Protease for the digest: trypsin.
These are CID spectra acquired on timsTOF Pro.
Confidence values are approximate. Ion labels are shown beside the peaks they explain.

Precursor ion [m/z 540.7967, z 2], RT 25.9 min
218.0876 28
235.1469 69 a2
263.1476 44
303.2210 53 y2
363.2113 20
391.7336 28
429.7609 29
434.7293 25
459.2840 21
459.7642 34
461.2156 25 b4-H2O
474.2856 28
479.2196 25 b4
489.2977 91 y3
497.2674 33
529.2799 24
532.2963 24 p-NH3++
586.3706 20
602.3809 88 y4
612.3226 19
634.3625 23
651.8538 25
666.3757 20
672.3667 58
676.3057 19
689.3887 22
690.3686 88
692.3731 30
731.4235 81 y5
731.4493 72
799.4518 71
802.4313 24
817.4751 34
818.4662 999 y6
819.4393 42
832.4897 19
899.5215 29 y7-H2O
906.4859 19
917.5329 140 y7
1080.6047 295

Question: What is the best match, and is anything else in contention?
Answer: YVSELWRK
How sure: secure, 99%

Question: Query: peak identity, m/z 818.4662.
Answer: For m/z 818.4662, the assignment is y6: the last 6 residues (SELWRK), charge 1+.

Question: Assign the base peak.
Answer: m/z 818.4662 corresponds to y6, i.e. the last 6 residues (SELWRK), charge 1+.

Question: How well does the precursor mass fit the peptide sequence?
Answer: The error is +2.3 ppm, given a calculated m/z of 540.7955.

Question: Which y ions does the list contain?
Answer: y2, y3, y4, y5, y6 and y7.